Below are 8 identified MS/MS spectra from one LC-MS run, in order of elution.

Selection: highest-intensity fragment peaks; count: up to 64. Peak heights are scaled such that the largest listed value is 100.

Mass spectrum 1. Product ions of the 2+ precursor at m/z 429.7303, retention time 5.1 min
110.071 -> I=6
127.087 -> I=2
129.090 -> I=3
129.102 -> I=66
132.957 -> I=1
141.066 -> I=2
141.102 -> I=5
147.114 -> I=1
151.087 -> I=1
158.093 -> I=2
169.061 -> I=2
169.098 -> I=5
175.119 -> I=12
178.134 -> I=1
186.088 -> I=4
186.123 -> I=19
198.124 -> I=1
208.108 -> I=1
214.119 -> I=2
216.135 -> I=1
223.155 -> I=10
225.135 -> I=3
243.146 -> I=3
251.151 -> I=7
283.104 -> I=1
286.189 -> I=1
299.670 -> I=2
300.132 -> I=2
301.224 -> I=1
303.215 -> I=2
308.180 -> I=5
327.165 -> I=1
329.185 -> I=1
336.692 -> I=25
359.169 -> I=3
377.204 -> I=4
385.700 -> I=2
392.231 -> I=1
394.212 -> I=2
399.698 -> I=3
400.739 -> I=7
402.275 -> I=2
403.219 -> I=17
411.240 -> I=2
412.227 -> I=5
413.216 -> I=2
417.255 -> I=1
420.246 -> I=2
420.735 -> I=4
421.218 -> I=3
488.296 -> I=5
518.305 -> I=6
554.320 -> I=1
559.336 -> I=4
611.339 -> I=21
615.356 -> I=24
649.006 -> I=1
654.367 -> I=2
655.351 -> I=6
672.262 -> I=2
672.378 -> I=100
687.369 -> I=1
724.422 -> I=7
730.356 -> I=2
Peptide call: ANNAANRK [good, 90%]
Molecular formula: C33H59N15O12
Calculated mass: 857.4468 Da
Explained intensity: 22%
Cleavages seen: 7 of 7
Protein: Transglutaminase-like domain-containing protein (Amuc_0769, B2UQ69)
Interpreted peaks: 147.114: y(1)+, 303.215: y(2)+, 417.255: y(3)+, 488.296: y(4)+, 559.336: y(5)+, 394.212: y(7)++, 186.088: b(2)+, 300.132: b(3)+, 129.102: y(1)-H2O+, 286.189: y(2)-NH3+, 385.700: y(7)-NH3++, 169.061: b(2)-NH3+, 283.104: b(3)-NH3+, 158.093: a(2)+, 421.218: p-NH3++
Likely co-fragmented peptide: GKGPSQKR/2 at m/z 429.25, with 175.119: y(1)+, 186.123: b(2)+, 243.146: b(3)+, 518.305: y(4)+, 615.356: y(5)+, 672.378: y(6)+

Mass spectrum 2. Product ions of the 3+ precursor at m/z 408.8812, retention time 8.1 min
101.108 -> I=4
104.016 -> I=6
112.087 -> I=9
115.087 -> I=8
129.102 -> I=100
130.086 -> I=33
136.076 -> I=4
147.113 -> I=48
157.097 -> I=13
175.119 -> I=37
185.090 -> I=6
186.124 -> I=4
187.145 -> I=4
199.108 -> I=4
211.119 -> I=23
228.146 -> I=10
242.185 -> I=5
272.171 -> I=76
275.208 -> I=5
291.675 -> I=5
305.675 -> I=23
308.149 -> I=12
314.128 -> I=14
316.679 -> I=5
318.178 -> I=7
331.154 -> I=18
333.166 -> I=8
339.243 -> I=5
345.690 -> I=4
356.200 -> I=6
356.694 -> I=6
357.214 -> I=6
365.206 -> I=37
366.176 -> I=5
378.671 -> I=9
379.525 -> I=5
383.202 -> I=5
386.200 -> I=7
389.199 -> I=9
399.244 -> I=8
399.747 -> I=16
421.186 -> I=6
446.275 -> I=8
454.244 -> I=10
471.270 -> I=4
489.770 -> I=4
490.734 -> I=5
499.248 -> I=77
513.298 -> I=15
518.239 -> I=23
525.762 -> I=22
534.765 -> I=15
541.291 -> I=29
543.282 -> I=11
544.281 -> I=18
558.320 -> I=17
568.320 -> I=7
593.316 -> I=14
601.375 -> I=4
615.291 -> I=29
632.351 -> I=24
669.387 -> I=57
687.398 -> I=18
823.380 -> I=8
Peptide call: ARPERPPMDR [firm, 99%]
Molecular formula: C50H85N19O15S
Calculated mass: 1223.6193 Da
Explained intensity: 31%
Cleavages seen: 6 of 9
Protein: Secreted protein (Amuc_1767, B2UMM9)
Interpreted peaks: 175.119: y(1)+, 421.186: y(3)+, 518.239: y(4)+, 615.291: y(5)+, 308.149: y(5)++, 386.200: y(6)++, 499.248: y(8)++, 333.166: y(8)+++, 228.146: b(2)+, 454.244: b(4)+, 305.675: b(5)++, 525.762: b(9)++, 490.734: y(8)-NH3++, 211.119: b(2)-NH3+, 593.316: b(5)-NH3+, 345.690: b(6)-NH3++, 383.202: RPE internal, 112.087: immonium R-NH3

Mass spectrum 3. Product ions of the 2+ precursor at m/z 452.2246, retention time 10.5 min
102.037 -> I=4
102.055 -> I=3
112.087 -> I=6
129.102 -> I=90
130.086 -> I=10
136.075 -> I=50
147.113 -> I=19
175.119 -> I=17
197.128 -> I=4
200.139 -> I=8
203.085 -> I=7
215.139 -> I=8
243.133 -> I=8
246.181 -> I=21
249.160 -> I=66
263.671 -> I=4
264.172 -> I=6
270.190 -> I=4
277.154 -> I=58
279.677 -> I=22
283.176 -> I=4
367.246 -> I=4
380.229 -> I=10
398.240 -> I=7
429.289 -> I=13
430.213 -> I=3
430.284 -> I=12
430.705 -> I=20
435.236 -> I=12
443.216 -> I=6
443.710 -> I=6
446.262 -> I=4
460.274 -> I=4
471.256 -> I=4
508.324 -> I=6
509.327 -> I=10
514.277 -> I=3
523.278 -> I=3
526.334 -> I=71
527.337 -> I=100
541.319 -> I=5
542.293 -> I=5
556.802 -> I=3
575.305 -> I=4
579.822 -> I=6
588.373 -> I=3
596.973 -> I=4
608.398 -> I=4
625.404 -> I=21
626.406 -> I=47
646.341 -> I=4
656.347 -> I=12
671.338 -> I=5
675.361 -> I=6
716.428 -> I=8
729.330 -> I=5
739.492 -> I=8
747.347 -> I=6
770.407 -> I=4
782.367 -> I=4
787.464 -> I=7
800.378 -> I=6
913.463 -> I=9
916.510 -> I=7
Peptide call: EGAAEALDK [good, 90%]
Molecular formula: C37H62N10O16
Calculated mass: 902.4345 Da
Explained intensity: 16%
Cleavages seen: 4 of 8
Protein: Glycoside hydrolase family 95 (Amuc_0186, B2UM81)
Interpreted peaks: 147.113: y(1)+, 446.262: y(4)+, 575.305: y(5)+, 646.341: y(6)+, 129.102: y(1)-H2O+, 130.086: y(1)-NH3+, 102.055: a(1)+, 443.216: p-H2O++, 443.710: p-NH3++

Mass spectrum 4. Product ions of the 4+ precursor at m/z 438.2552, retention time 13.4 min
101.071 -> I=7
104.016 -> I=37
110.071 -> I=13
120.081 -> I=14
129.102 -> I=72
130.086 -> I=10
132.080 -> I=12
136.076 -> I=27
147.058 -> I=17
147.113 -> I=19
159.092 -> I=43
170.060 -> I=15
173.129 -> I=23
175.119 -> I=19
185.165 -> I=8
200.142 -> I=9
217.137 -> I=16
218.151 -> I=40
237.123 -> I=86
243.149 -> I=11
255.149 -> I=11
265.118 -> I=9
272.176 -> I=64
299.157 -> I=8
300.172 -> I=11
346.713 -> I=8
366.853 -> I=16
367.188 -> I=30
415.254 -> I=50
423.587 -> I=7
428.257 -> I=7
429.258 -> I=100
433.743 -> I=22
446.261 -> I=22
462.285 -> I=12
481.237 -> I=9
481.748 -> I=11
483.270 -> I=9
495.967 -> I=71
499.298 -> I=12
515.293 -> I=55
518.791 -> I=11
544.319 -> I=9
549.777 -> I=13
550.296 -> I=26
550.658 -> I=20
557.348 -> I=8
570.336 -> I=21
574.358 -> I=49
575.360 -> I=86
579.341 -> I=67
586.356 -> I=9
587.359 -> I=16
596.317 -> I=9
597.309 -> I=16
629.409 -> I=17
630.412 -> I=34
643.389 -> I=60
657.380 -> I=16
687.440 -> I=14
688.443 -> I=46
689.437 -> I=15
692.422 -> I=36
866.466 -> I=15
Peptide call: TYTVKKGDTLGAIARR [good, 90%]
Molecular formula: C76H132N24O23
Calculated mass: 1748.9897 Da
Explained intensity: 28%
Cleavages seen: 6 of 15
Protein: Peptidoglycan-binding LysM (Amuc_0821, B2UQB9)
Interpreted peaks: 175.119: y(1)+, 515.293: y(10)++, 579.341: y(11)++, 429.258: y(12)+++, 462.285: y(13)+++, 495.967: y(14)+++, 265.118: b(2)+, 570.336: y(11)-H2O++, 237.123: a(2)+, 136.076: immonium Y

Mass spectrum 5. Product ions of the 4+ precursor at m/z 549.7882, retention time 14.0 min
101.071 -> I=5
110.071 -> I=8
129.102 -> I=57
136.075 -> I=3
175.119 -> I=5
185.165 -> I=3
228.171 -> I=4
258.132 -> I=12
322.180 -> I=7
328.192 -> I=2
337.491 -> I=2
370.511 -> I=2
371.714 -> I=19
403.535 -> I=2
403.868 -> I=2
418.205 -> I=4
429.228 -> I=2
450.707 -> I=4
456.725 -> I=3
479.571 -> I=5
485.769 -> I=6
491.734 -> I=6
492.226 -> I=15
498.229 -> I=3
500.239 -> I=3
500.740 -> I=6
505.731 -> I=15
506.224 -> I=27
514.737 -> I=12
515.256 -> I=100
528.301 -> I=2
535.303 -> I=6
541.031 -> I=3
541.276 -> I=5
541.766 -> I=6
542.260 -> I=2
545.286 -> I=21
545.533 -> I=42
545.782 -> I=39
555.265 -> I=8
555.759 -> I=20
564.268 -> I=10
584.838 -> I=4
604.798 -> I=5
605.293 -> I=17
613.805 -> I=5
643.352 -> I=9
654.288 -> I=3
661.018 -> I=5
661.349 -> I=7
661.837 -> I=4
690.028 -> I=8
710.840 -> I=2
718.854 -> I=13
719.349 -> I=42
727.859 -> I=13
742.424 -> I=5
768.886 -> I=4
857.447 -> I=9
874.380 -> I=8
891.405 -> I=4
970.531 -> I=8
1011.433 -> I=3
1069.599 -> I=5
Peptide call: QSGGRGQYGHVVIDVKPNER [firm, 99%]
Molecular formula: C93H150N32O30
Calculated mass: 2195.1196 Da
Explained intensity: 80%
Cleavages seen: 12 of 19
Protein: Elongation factor G (fusA, B2UMU2)
Interpreted peaks: 175.119: y(1)+, 418.205: y(3)+, 515.256: y(4)+, 258.132: y(4)++, 643.352: y(5)+, 322.180: y(5)++, 742.424: y(6)+, 371.714: y(6)++, 857.447: y(7)+, 429.228: y(7)++, 970.531: y(8)+, 485.769: y(8)++, 1069.599: y(9)+, 535.303: y(9)++, 584.838: y(10)++, 661.018: y(18)+++, 690.028: y(19)+++, 891.405: b(9)+, 514.737: b(10)++, 564.268: b(11)++, 613.805: b(12)++, 727.859: b(14)++, 498.229: y(4)-NH3+, 874.380: b(9)-NH3+, 1011.433: b(10)-NH3+, 505.731: b(10)-H2O++, 506.224: b(10)-NH3++, 555.265: b(11)-H2O++, 555.759: b(11)-NH3++, 604.798: b(12)-H2O++, 605.293: b(12)-NH3++, 661.837: b(13)-NH3++, 718.854: b(14)-H2O++, 719.349: b(14)-NH3++, 768.886: b(15)-NH3++, 101.071: a(1)+, 545.286: p-H2O++++, 545.533: p-NH3++++, 228.171: VK internal, 110.071: immonium H, 136.075: immonium Y, 545.782: p-NH3++++ isotope, 661.349: y(18)+++ isotope

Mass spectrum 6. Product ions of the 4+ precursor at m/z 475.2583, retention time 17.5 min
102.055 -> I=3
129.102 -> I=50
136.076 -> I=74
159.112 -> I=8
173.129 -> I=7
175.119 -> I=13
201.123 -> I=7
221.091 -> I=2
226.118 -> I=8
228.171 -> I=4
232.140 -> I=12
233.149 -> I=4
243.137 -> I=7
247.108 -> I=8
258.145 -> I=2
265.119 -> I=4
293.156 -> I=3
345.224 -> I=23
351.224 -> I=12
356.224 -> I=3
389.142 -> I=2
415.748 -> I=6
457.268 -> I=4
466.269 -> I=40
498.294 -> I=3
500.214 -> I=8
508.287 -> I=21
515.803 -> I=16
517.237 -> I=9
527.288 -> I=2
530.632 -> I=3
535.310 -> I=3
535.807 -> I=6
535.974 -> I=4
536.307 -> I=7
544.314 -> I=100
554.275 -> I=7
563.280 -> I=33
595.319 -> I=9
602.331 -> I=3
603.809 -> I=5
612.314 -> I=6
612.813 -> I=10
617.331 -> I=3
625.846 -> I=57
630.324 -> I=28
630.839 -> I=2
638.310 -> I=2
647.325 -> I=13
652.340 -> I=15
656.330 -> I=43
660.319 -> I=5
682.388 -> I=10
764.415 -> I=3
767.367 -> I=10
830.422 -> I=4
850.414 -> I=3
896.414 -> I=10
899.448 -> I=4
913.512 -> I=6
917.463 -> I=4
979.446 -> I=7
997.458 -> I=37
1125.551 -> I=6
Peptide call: EYNKIYGVTEERLKR [firm, 99%]
Molecular formula: C84H136N24O26
Calculated mass: 1897.0058 Da
Explained intensity: 48%
Cleavages seen: 9 of 14
Protein: Aspartate carbamoyltransferase catalytic subunit (pyrB, B2ULR3)
Interpreted peaks: 175.119: y(1)+, 351.224: y(5)++, 415.748: y(6)++, 466.269: y(7)++, 515.803: y(8)++, 544.314: y(9)++, 625.846: y(10)++, 682.388: y(11)++, 535.974: y(13)+++, 457.268: y(7)-H2O++, 535.310: y(9)-H2O++, 617.331: y(10)-NH3++, 389.142: b(3)-H2O+, 517.237: b(4)-H2O+, 630.324: b(5)-H2O+, 850.414: b(7)-H2O+, 102.055: a(1)+, 265.119: a(2)+, 221.091: YG internal, 258.145: GVT internal, 136.076: immonium Y, 536.307: y(13)+++ isotope
Likely co-fragmented peptide: ISVKTEDGSYLGR/3 at m/z 475.58, with 201.123: b(2)+, 232.140: y(2)+, 345.224: y(3)+, 508.287: y(4)+, 595.319: y(5)+, 652.340: y(6)+, 767.367: y(7)+, 830.422: b(8)+, 896.414: y(8)+, 917.463: b(9)+, 997.458: y(9)+, 1125.551: y(10)+

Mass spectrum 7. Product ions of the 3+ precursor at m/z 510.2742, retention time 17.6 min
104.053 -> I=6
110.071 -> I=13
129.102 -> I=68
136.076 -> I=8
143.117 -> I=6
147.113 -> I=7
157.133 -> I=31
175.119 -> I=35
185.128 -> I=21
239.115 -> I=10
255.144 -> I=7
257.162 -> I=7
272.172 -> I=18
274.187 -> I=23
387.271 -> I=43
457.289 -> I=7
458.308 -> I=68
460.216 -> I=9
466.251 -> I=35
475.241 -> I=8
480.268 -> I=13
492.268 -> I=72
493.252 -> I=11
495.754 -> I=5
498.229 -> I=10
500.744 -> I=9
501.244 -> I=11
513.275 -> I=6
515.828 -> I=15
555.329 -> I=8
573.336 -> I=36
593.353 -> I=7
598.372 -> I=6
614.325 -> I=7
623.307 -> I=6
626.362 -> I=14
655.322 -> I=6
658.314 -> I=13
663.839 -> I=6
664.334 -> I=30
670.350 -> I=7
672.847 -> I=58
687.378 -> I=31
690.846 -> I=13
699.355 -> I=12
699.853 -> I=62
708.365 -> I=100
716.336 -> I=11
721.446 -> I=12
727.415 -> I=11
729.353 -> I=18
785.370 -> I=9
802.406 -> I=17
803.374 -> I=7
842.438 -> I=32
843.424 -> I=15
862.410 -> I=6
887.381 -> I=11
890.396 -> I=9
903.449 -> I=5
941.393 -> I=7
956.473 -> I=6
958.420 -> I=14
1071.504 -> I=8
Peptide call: IAVRDATDNDALVR [firm, 99%]
Molecular formula: C63H109N21O23
Calculated mass: 1527.8005 Da
Explained intensity: 56%
Cleavages seen: 12 of 13
Protein: Aminotransferase (Amuc_1749, B2UML1)
Interpreted peaks: 175.119: y(1)+, 274.187: y(2)+, 387.271: y(3)+, 458.308: y(4)+, 573.336: y(5)+, 687.378: y(6)+, 802.406: y(7)+, 903.449: y(8)+, 623.307: y(11)++, 672.847: y(12)++, 708.365: y(13)++, 185.128: b(2)+, 555.329: b(5)+, 626.362: b(6)+, 727.415: b(7)+, 842.438: b(8)+, 956.473: b(9)+, 1071.504: b(10)+, 257.162: y(2)-NH3+, 670.350: y(6)-NH3+, 663.839: y(12)-H2O++, 664.334: y(12)-NH3++, 699.355: y(13)-H2O++, 699.853: y(13)-NH3++, 157.133: a(2)+

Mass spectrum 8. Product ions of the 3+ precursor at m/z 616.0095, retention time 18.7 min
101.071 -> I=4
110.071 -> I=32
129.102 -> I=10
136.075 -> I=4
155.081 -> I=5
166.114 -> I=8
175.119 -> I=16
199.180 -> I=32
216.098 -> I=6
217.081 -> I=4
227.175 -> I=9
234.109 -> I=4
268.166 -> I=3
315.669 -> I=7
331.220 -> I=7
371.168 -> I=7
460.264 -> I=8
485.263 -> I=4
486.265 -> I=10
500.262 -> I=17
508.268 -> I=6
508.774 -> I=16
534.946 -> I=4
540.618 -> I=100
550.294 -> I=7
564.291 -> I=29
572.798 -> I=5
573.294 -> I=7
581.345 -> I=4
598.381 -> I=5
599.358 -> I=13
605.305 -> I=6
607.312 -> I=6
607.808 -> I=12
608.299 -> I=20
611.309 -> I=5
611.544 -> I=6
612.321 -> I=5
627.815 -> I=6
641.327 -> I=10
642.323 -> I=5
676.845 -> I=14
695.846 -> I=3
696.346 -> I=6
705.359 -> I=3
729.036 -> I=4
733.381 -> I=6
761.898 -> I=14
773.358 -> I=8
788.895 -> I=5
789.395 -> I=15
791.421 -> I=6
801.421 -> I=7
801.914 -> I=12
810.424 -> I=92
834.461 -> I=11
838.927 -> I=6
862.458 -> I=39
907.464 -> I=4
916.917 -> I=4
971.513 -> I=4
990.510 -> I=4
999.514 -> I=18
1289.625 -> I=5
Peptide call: IIPGIAHKWAESPDRR [firm, 99%]
Molecular formula: C83H132N26O22
Calculated mass: 1845.0009 Da
Explained intensity: 51%
Cleavages seen: 9 of 15
Protein: Extracellular solute-binding protein family 5 (Amuc_1853, B2UN56)
Interpreted peaks: 175.119: y(1)+, 331.220: y(2)+, 166.114: y(2)++, 315.669: y(5)++, 572.798: y(9)++, 641.327: y(10)++, 676.845: y(11)++, 733.381: y(12)++, 761.898: y(13)++, 508.268: y(13)+++, 810.424: y(14)++, 540.618: y(14)+++, 227.175: b(2)+, 612.321: y(5)-H2O+, 801.421: y(14)-H2O++, 801.914: y(14)-NH3++, 199.180: a(2)+, 268.166: IPG internal, 110.071: immonium H, 573.294: y(9)++ isotope
Likely co-fragmented peptide: GRFVPFSAHQS/2 at m/z 616.81, with 234.109: y(2)+, 371.168: y(3)+, 460.264: b(4)+, 773.358: y(7)+, 791.421: b(7)+, 862.458: b(8)+, 999.514: b(9)+

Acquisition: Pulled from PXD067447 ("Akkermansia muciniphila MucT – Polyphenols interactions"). Material from Akkermansia muciniphila ATCC BAA-835 was analysed. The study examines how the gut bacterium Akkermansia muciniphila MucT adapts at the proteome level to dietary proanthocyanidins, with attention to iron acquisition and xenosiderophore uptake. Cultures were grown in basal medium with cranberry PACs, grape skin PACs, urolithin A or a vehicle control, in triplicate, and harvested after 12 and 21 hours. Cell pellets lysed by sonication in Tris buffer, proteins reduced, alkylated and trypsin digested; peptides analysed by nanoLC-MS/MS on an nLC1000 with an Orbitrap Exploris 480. Recorded for this sample: strain: MucT (ATCC BAA-835); material: cells; medium: basal medium; treatment: vehicle control; time: 21 h. enzyme=trypsin. The instrument in this experiment was Orbitrap Exploris 480; ions were fragmented by HCD.